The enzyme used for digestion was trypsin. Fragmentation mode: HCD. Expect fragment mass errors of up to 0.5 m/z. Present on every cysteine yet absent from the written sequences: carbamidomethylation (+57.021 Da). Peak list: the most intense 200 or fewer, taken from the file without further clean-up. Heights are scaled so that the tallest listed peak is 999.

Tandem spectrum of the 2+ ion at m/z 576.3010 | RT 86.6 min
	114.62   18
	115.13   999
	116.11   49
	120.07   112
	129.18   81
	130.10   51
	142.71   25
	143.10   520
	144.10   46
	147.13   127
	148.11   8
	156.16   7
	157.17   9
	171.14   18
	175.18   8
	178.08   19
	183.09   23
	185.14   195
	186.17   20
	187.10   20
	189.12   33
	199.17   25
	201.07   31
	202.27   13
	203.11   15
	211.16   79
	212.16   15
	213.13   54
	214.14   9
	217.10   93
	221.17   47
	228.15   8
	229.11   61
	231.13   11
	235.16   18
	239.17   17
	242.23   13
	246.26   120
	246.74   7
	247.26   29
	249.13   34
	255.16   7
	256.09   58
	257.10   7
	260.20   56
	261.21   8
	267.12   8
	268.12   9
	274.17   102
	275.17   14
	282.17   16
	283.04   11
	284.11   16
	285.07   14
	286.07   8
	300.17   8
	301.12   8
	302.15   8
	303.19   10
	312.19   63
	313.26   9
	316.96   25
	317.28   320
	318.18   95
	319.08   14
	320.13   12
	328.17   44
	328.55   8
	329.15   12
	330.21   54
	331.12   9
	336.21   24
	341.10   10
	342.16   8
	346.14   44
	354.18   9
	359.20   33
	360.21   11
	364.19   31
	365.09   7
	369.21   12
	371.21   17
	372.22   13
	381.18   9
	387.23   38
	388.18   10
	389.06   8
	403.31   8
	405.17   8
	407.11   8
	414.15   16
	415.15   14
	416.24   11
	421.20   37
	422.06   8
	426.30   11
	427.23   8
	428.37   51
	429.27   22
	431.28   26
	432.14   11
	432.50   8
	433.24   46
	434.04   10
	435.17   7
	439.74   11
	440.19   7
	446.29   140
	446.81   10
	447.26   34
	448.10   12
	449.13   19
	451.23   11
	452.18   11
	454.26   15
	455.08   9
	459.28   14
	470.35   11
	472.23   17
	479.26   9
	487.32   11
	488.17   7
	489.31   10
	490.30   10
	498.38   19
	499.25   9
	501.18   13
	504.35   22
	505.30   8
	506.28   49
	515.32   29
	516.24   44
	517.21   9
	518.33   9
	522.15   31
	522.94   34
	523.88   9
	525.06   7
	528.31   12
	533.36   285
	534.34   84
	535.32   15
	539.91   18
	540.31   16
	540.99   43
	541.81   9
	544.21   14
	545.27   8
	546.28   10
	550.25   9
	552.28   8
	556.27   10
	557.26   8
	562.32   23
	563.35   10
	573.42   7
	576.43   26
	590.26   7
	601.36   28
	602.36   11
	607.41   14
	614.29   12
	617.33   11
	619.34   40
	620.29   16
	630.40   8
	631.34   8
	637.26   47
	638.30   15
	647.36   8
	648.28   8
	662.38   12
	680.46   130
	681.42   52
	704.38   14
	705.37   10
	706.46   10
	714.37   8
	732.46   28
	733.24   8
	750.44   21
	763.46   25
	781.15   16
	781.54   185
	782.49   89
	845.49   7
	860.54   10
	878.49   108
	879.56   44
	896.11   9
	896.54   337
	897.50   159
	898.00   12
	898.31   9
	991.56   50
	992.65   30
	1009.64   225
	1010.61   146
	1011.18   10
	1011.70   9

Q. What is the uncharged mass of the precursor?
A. Using (m/z − 1.00728) × 2, the mass is 1150.587 Da.

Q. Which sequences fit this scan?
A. [Carbamyl]-VLDTFSEGLK (90%)

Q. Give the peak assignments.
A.
147.13 y1
260.20 y2
317.28 y3
446.29 y4
533.36 y5
680.46 y6
781.54 y7
896.54 y8
1009.64 y9
143.10 b1
619.34 b5
129.18 y1-H2O
428.37 y4-H2O
515.32 y5-H2O
763.46 y7-H2O
878.49 y8-H2O
991.56 y9-H2O
601.36 b5-H2O
115.13 a1
120.07 imm F
534.34 y5 13C
602.36 b5-H2O 13C
620.29 b5 13C
681.42 y6 13C
782.49 y7 13C
897.50 y8 13C
1010.61 y9 13C

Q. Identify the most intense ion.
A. m/z 115.13, ion a1, the first residue (V), charge 1+, minus CO.

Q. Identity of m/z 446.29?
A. m/z 446.29, ion y4, the last 4 residues (EGLK), charge 1+.

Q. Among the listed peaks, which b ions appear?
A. b1 and b5.

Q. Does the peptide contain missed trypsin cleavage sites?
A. No, none.